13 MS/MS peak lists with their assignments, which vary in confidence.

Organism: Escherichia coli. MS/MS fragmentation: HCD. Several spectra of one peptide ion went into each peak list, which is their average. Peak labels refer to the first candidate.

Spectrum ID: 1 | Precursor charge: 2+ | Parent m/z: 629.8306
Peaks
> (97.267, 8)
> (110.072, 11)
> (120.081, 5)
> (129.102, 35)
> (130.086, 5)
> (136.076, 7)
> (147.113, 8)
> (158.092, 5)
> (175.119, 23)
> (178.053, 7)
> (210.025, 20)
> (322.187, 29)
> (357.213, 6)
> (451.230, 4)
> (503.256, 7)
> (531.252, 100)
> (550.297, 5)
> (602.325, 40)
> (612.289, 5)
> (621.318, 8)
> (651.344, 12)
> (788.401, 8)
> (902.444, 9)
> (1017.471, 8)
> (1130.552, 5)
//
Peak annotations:
y1 +R: 175.119
y2 +F: 322.187
y3 +E: 451.230
y4 +V: 550.297
y5 +T: 651.344
y6 +H: 788.401
y7 +N: 902.444
y8 +D: 1017.471
y9 +L: 1130.552
b3 +KLD: 357.213
y1-NH3: 158.092
parent-NH3^2: 621.318
immonium H: 110.072
immonium F: 120.081
First choice: KLDNHTVEFR
P(correct): 0.99
Alternative assignments: n/a

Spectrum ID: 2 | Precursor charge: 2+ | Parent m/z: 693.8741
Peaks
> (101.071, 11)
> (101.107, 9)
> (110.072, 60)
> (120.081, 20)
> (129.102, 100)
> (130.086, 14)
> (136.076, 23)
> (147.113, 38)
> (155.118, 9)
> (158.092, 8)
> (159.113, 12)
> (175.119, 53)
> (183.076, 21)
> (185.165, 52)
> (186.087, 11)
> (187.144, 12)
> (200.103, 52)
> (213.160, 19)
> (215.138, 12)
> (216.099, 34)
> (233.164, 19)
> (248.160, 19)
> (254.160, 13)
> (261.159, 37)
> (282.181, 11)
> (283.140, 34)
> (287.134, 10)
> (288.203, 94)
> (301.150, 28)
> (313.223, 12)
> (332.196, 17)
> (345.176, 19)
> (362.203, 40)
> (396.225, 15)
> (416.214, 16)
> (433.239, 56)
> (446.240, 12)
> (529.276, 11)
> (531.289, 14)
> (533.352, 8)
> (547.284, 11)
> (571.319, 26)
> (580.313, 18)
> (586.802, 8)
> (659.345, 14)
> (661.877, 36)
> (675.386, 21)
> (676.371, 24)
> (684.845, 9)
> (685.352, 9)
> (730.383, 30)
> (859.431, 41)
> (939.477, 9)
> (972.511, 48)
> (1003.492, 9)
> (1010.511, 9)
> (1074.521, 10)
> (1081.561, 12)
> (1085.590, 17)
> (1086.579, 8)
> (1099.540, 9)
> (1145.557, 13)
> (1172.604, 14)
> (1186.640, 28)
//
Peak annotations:
y1 +R: 175.119
y2 +L: 288.203
y5 +PAD: 571.319
y9: 1003.492
y10 +A: 1074.521
y11 +A: 1145.557
b3 +KLA: 313.223
b11: 1099.540
y1-NH3: 158.092
y9-CH4SO: 939.477
y11-CH4SO: 1081.561
a1: 101.107
parent-CH4SO^2: 661.877
parent-NH3^2: 685.352
First choice: KLAAGDM[Oxidation]IPADLR
P(correct): 0.99
Alternative assignments: n/a

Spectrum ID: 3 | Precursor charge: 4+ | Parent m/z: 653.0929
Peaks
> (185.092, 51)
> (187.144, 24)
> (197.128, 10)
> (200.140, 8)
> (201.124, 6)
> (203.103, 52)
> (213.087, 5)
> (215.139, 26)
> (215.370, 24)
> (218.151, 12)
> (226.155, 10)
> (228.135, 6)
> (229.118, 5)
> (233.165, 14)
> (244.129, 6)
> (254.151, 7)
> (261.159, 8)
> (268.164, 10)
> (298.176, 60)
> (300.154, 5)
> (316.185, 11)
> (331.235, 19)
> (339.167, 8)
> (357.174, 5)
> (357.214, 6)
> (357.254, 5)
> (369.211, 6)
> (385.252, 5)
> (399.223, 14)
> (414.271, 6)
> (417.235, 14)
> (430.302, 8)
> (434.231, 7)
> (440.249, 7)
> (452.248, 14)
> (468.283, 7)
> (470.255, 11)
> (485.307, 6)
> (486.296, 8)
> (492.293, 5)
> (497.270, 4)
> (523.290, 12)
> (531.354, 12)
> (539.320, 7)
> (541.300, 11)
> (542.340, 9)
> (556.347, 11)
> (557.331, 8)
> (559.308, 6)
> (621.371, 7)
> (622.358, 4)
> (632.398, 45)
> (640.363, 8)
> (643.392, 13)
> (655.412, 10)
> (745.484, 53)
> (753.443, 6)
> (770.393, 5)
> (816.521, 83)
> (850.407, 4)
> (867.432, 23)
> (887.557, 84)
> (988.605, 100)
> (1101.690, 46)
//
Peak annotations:
y3 +PKL: 357.254
y4 +G: 414.271
y5 +A: 485.307
y6 +A: 556.347
y7 +V: 655.412
b2 +LF: 261.159
b15^2: 850.407
y5-NH3: 468.283
y6-NH3: 539.320
a2: 233.165
First choice: LFIDN[Deamidated]FDKYTDTPAGAALVAAGPKL
P(correct): 0.90
Alternative assignments: n/a

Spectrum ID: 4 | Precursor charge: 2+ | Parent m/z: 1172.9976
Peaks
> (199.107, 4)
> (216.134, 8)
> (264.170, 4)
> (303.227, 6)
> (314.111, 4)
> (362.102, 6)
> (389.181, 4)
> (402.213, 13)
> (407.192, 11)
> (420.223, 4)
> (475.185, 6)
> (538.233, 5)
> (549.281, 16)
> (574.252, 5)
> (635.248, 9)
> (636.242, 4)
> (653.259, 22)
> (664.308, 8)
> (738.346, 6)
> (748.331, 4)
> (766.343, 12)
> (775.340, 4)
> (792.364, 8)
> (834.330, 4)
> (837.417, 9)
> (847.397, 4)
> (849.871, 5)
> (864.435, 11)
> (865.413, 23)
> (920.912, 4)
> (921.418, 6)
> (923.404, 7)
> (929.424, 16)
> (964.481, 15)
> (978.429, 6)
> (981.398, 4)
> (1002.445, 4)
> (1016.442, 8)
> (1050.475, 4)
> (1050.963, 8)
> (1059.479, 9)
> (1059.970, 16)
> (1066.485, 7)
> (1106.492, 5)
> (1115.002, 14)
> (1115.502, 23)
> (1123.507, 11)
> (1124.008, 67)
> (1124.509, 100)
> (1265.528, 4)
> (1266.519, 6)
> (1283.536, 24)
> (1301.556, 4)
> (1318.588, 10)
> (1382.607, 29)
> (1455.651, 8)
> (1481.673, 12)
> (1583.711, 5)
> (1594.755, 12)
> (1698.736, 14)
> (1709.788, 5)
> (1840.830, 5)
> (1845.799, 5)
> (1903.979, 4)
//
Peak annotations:
y2 +S[Phospho]K: 314.111
b3 +KYD: 407.192
b4 +M: 538.233
b5 +D: 653.259
b6 +L: 766.343
b7 +V: 865.413
b8 +V: 964.481
b9 +C[Carbamidomethyl]: 1124.509
b11 +GH: 1318.588
b12 +H: 1455.651
b13 +Q: 1583.711
b13^2: 792.364
b14 +D: 1698.736
b14^2: 849.871
b15 +F: 1845.799
b15^2: 923.404
b16^2 +W: 1016.442
y2-H3PO4: 216.134
y3-H3PO4: 402.213
y4-H3PO4: 549.281
y5-H3PO4: 664.308
y7-H3PO4: 929.424
y8-H3PO4: 1066.485
y9-H3PO4: 1123.507
y10-H3PO4: 1283.536
y11-H3PO4: 1382.607
y12-H3PO4: 1481.673
y13-H3PO4: 1594.755
y14-H3PO4: 1709.788
y15-H3PO4: 1840.830
y15-H3PO4^2: 920.912
y16-H3PO4^2: 978.429
y17-H3PO4^2: 1059.970
b3-H2O: 389.181
b5-H2O: 635.248
b6-H2O: 748.331
b7-H2O: 847.397
b9-H2O: 1106.492
b11-NH3: 1301.556
b17-H3PO4^2: 1050.963
a2: 264.170
a6: 738.346
a7: 837.417
parent-H3PO4^2: 1124.008
int(DMD): 362.102
int(DMDL): 475.185
b5-H2O iso1: 636.242
y15-H3PO4^2 iso1: 921.418
First choice: KYDMDLVVC[Carbamidomethyl]GHHQDFWS[Phospho]K
P(correct): 0.99
Alternative assignments: n/a

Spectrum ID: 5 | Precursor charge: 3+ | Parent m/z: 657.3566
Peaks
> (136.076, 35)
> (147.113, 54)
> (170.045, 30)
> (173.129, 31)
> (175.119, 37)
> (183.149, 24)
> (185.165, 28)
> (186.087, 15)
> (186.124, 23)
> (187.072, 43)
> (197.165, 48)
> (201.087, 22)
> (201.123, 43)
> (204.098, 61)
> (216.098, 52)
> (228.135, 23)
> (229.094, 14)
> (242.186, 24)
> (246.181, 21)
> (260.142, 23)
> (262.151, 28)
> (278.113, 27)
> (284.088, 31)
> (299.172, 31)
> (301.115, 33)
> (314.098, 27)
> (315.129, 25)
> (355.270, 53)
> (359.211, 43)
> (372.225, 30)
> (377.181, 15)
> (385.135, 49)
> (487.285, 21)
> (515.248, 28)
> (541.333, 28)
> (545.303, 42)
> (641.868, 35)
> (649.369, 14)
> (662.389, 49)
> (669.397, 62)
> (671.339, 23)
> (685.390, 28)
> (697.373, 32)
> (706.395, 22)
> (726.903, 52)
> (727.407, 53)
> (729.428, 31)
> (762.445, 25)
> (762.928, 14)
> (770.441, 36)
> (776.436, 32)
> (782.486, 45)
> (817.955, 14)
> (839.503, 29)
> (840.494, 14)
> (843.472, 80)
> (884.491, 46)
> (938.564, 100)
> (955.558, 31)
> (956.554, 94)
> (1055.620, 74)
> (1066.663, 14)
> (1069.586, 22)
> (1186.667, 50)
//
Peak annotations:
y2 +NA: 204.098
b2 +KI: 242.186
b3 +I: 355.270
b5 +GE: 541.333
b6 +Q: 669.397
b7 +L: 782.486
b8 +G: 839.503
b9 +V: 938.564
b10 +K: 1066.663
b12^2 +QE: 662.389
b13^2 +E: 726.903
b14^2 +V: 776.436
y2-H2O: 186.087
y2-NH3: 187.072
y3-NH3: 301.115
b15-H2O^2: 817.955
int(QLG): 299.172
int(GEQ): 315.129
int(KQEE): 515.248
b13^2 iso1: 727.407
b8 iso1: 840.494
First choice: KIIGEQLGVKQEEVTNNA
P(correct): 0.99
Alternative assignments: n/a

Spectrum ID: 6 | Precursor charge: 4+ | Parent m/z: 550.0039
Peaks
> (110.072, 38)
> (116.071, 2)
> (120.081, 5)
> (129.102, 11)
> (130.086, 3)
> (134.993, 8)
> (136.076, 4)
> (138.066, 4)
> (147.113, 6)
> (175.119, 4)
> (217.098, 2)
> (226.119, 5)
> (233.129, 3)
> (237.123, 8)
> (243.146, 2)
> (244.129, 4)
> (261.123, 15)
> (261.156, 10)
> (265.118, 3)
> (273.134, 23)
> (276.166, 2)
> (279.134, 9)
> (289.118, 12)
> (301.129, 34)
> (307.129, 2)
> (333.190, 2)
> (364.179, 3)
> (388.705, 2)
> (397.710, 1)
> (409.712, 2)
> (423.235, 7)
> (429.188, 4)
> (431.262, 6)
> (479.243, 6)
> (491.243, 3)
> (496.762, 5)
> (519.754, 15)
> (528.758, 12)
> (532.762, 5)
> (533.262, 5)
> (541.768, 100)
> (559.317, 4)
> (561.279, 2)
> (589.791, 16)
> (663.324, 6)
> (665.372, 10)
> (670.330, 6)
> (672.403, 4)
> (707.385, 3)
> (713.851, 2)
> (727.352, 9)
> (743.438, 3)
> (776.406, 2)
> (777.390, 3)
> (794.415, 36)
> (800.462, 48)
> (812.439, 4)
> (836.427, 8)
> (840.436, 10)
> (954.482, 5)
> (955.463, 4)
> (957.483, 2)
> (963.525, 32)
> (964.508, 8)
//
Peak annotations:
y1 +R: 175.119
y9^2: 496.762
y10^2 +E: 561.279
y11^2 +G: 589.791
y12^2 +F: 663.324
y13^2 +T: 713.851
y4-NH3^2: 244.129
b5-H2O: 491.243
immonium H: 110.072
immonium F: 120.081
First choice: LGSHNDM[Oxidation]TFGEGTSSRDTLR
P(correct): 0.90
Alternative assignments: n/a

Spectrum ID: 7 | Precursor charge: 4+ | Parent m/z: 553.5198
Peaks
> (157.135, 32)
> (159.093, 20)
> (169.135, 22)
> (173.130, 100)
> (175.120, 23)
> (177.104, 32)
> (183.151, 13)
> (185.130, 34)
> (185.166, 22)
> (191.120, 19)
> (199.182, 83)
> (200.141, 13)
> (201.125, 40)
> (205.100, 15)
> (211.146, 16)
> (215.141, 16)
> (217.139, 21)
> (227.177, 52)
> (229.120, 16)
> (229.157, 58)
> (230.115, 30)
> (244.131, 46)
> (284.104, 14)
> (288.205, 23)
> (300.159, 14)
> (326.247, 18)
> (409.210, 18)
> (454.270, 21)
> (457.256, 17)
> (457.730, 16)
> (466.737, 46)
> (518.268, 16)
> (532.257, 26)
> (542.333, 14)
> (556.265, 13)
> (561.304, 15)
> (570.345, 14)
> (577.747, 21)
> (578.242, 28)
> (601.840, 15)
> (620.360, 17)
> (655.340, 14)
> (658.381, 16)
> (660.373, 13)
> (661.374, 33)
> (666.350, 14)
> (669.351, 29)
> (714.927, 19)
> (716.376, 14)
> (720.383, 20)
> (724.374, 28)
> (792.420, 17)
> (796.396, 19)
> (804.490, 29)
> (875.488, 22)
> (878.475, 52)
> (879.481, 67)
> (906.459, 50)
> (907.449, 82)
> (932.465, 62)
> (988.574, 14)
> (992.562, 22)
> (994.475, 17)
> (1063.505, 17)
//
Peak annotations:
y6: 720.383
y8 +PD: 932.465
y8^2: 466.737
y9 +M: 1063.505
y9^2: 532.257
y13^2: 724.374
b2 +LA: 185.130
b5 +AFD: 518.268
y8-H2O^2: 457.730
a2: 157.135
First choice: LAAFDMDGTLLMPDHHLGEK
P(correct): 0.90
Alternative assignments: n/a

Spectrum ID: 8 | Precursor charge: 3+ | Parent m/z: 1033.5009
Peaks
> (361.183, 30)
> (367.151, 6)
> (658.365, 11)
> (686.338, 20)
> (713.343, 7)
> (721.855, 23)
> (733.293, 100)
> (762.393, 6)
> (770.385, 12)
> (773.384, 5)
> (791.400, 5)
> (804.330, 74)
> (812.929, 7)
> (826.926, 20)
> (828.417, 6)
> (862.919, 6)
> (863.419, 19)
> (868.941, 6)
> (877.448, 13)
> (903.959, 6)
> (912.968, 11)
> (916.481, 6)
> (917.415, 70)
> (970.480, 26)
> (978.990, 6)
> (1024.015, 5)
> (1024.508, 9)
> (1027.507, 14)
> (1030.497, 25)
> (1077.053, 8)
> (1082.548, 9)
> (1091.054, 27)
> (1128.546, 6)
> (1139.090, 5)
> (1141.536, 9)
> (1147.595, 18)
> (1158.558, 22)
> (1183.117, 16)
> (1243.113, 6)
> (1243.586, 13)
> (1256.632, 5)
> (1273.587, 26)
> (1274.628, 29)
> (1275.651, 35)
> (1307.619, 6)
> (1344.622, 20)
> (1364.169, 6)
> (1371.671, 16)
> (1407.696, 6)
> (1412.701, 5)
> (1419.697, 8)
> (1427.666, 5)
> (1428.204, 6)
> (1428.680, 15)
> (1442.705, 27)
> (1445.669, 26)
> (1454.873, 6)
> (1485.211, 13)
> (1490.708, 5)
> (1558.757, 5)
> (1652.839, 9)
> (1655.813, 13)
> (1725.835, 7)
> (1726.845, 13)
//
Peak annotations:
y3 +GER: 361.183
y6 +PC[Carbamidomethyl]D: 733.293
y6^2: 367.151
y7 +A: 804.330
y8 +L: 917.415
y9 +L: 1030.497
y22^2: 1243.586
y25^2 +QLE: 1428.680
b10: 1256.632
b11 +D: 1371.671
b11^2: 686.338
b12 +A: 1442.705
b12^2: 721.855
b13^2 +P: 770.385
b14 +I: 1652.839
b14^2: 826.926
b15^2 +T: 877.448
b16^2 +A: 912.968
b17^2 +D: 970.480
y10-H2O: 1141.536
b12-NH3^2: 713.343
b15-NH3^2: 868.941
b16-H2O^2: 903.959
b19-H2O^2: 1082.548
b20-H2O^2: 1139.090
parent-H2O^3: 1027.507
First choice: KNQLEVMREQDAPITADQ[Deamidated]LLAPC[Carbamidomethyl]DGER
P(correct): 0.85
Alternative assignments: KN[Deamidated]QLEVMREQDAPITADQLLAPC[Carbamidomethyl]DGER 0.10
Positional isomers that this scan does not fully resolve.

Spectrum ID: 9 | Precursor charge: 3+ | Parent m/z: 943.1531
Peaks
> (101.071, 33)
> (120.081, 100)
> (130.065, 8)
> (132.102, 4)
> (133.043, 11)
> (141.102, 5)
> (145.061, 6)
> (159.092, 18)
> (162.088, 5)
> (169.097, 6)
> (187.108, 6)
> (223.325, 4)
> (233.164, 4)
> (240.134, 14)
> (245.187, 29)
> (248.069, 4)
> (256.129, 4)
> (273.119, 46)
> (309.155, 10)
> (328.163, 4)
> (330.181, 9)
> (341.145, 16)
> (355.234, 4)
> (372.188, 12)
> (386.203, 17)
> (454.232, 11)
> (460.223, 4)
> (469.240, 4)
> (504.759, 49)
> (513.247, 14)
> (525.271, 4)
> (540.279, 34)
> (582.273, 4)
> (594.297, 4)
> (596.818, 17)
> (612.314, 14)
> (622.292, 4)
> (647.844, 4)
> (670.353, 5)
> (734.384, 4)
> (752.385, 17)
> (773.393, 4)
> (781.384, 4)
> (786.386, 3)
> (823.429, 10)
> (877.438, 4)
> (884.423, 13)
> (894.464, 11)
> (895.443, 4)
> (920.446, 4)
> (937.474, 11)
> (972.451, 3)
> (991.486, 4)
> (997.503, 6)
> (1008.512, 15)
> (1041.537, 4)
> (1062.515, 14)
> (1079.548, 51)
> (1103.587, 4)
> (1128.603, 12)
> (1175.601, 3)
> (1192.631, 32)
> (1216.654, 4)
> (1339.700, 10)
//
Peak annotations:
y1 +L: 132.102
y2 +I: 245.187
y11: 1128.603
b8: 823.429
b9 +N: 937.474
b10 +A: 1008.512
b11 +A: 1079.548
b12 +L: 1192.631
b13 +F: 1339.700
y3-H2O: 355.234
b7-H2O: 734.384
b9-NH3: 920.446
b10-NH3: 991.486
b11-NH3: 1062.515
b12-NH3: 1175.601
int(PA-CO): 141.102
int(SG): 145.061
int(PA): 169.097
int(VS): 187.108
int(PAA): 240.134
int(C[Carbamidomethyl]S): 248.069
int(SPA): 256.129
int(SGQ): 273.119
int(ANAA): 328.163
int(PQD): 341.145
int(VSGQ): 372.188
int(SGQI): 386.203
int(PQDI): 454.232
int(SWVS): 460.223
int(PAASW): 513.247
int(PQDIA): 525.271
int(PAASWV): 612.314
immonium Q: 101.071
immonium F: 120.081
immonium C(cam): 133.043
immonium W: 159.092
First choice: LGQPQDIANAALFLC[Carbamidomethyl]SPAASWVSGQIL
P(correct): 0.90
Alternative assignments: n/a

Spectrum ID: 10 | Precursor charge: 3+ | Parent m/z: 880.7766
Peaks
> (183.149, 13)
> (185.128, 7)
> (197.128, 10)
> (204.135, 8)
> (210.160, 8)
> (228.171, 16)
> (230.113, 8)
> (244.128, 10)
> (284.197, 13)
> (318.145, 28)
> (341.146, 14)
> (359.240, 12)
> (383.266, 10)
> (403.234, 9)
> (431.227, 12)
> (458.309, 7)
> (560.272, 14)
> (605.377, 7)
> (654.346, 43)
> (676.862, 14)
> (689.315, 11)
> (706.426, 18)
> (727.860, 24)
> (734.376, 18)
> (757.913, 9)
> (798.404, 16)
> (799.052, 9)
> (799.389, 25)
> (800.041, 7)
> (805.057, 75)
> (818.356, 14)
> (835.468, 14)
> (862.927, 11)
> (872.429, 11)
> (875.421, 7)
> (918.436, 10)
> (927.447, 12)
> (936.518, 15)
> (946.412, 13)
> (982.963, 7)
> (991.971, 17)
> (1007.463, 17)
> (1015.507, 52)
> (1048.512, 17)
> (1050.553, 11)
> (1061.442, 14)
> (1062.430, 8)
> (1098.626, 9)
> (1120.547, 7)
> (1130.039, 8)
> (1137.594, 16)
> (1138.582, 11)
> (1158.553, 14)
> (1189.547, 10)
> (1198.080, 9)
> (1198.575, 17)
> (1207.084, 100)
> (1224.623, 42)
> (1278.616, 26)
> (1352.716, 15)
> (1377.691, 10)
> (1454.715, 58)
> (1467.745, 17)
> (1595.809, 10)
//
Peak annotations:
y3 +AIR: 359.240
y4 +V: 458.309
y5 +F: 605.377
y6 +T: 706.426
y7 +E: 835.468
y8 +T: 936.518
y9 +N: 1050.553
y10 +S: 1137.594
y11 +S: 1224.623
y12 +K: 1352.716
y12^2: 676.862
y13 +N[Deamidated]: 1467.745
y13^2: 734.376
y15 +GA: 1595.809
y15^2: 798.404
y16^2 +E: 862.927
y17^2 +E: 927.447
y18^2 +E: 991.971
y19^2 +L: 1048.512
y20^2 +Y: 1130.039
y21^2 +G: 1158.553
y22^2 +P: 1207.084
y22^3: 805.057
b2 +KV: 228.171
y17-H2O^2: 918.436
y18-H2O^2: 982.963
y22-H2O^2: 1198.080
y22-NH3^2: 1198.575
b2-H2O: 210.160
int(AI): 185.128
int(VP): 197.128
int(N[Deamidated]K): 244.128
int(VAI): 284.197
int(PGY): 318.145
int(PGYL): 431.227
int(PGYLE): 560.272
int(PGYLEE): 689.315
y10 iso1: 1138.582
First choice: KVPGYLEEEGAN[Deamidated]KSSNTETFVAIR
P(correct): 0.99
Alternative assignments: n/a

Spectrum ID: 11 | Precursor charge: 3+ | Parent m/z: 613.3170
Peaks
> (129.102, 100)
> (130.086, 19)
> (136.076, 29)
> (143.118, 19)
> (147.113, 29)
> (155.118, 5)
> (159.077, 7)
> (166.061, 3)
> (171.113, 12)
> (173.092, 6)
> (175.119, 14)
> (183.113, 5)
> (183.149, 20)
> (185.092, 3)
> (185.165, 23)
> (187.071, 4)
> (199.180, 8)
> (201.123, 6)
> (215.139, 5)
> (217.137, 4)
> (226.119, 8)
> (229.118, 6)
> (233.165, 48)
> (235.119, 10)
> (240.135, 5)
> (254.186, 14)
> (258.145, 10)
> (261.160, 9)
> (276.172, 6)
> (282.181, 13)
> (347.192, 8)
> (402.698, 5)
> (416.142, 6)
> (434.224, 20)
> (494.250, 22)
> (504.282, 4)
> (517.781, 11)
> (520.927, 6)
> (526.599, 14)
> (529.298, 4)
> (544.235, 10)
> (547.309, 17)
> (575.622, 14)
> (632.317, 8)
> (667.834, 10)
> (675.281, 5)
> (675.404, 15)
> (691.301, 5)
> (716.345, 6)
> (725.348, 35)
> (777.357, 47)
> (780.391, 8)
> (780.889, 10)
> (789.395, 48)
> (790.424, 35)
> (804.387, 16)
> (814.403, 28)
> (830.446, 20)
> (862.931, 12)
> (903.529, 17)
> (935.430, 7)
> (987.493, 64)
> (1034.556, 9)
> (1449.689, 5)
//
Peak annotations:
y1 +K: 147.113
y3 +AE: 347.192
y4 +S: 434.224
y5 +L: 547.309
y6 +K: 675.404
y7 +D: 790.424
y9 +ML: 1034.556
y9^2: 517.781
y11^2 +ND: 632.317
y12^2 +A: 667.834
y13 +D: 1449.689
y13^2: 725.348
y14^2 +K: 789.395
y14^3: 526.599
y15^2 +F: 862.931
y15^3: 575.622
b2 +LF: 261.160
b4 +KD: 504.282
b7 +AND: 804.387
b7^2: 402.698
b8 +M: 935.430
y1-H2O: 129.102
y1-NH3: 130.086
y2-H2O: 258.145
y5-H2O: 529.298
y13-H2O^2: 716.345
y14-H2O^2: 780.391
y14-NH3^2: 780.889
a2: 233.165
int(SA): 159.077
int(LS-H2O): 183.113
int(DA): 187.071
int(LS): 201.123
int(LD): 229.118
int(FK): 276.172
int(DAND): 416.142
First choice: LFKDANDMLDKLSAEK
P(correct): 0.99
Alternative assignments: n/a

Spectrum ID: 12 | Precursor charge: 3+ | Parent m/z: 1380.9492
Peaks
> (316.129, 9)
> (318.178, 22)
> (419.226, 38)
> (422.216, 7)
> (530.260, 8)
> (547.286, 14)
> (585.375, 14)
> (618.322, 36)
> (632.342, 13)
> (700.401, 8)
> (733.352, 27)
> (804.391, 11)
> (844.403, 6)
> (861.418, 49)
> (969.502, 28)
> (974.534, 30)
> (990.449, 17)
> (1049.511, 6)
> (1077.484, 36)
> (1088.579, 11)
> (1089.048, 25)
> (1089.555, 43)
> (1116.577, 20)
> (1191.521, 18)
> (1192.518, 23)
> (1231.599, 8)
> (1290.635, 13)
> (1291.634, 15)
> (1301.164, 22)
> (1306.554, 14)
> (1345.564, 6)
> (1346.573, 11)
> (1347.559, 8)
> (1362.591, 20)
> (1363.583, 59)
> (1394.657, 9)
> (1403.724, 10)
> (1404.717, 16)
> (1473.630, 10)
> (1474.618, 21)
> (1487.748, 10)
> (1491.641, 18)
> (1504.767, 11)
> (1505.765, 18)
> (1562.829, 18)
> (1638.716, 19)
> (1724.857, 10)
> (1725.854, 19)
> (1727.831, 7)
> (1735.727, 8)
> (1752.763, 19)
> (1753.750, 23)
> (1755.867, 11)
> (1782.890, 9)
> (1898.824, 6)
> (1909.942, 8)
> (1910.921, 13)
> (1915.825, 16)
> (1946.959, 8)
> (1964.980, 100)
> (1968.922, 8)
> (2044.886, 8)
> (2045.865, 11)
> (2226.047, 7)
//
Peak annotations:
y4: 419.226
y5 +Q: 547.286
y6 +A: 618.322
y7 +D: 733.352
y8 +A: 804.391
y10 +EG: 990.449
y11 +S: 1077.484
y12 +N[Deamidated]: 1192.518
y13 +N: 1306.554
y14 +G: 1363.583
y15 +Q: 1491.641
y16 +F: 1638.716
y17 +N: 1752.763
y18 +Y: 1915.825
y19 +E: 2044.886
b3 +LGF: 318.178
b6 +KGE: 632.342
b9 +TQI: 974.534
b10 +N[Deamidated]: 1089.555
b12 +SD: 1291.634
b13 +L: 1404.717
b14 +T: 1505.765
b16 +GY: 1725.854
b17 +G: 1782.890
b18 +Q: 1910.921
b20 +WE: 2226.047
y5-NH3: 530.260
y14-H2O: 1345.564
y14-NH3: 1346.573
y15-H2O: 1473.630
y15-NH3: 1474.618
y17-NH3: 1735.727
y18-NH3: 1898.824
b8-H2O^2: 422.216
b14-H2O: 1487.748
b32-NH3^2: 1753.750
int(WE): 316.129
y14-NH3 iso1: 1347.559
y19 iso1: 2045.865
First choice: LGFKGETQIN[Deamidated]SDLTGYGQWEYNFQGNN[Deamidated]SEGADAQTGNK
P(correct): 0.70
Alternative assignments: LGFKGETQIN[Deamidated]SDLTGYGQWEYNFQGN[Deamidated]NSEGADAQTGNK 0.30
Positional isomers that this scan does not fully resolve.

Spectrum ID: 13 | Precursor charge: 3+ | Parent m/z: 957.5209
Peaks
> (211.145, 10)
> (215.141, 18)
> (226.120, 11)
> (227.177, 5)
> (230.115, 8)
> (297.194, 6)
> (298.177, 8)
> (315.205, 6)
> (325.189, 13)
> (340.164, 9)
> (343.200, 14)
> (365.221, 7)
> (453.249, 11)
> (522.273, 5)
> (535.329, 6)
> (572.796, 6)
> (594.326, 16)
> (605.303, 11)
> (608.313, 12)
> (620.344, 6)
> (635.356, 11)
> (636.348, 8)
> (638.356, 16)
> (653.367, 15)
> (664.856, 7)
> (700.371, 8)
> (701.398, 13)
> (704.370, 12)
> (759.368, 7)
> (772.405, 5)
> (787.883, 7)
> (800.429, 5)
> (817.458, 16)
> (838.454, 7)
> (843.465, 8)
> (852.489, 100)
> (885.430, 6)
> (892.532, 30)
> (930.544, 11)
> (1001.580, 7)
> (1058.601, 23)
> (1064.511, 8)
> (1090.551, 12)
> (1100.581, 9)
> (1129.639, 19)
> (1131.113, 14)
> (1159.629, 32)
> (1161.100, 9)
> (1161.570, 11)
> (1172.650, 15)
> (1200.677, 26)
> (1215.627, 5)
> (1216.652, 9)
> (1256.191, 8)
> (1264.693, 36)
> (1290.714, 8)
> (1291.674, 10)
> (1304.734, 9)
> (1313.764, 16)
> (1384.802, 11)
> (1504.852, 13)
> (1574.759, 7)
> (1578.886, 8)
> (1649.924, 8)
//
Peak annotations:
y5: 605.303
y6 +V: 704.370
y7 +L: 817.458
y8 +I: 930.544
y9 +A: 1001.580
y10 +G: 1058.601
y11 +A: 1129.639
y12 +A: 1200.677
y13 +I: 1313.764
y14 +A: 1384.802
y16 +GH: 1578.886
y17 +A: 1649.924
y23^2: 1131.113
y24^2 +G: 1159.629
y26^2 +PI: 1264.693
b4: 343.200
y7-NH3: 800.429
b4-H2O: 325.189
b6-H2O: 535.329
b12-H2O: 1090.551
a4: 315.205
int(AGT): 230.115
int(PIGP): 365.221
First choice: LAGTPIGPNDTAIAGHAIAAGAILVTNNTR
P(correct): 0.99
Alternative assignments: n/a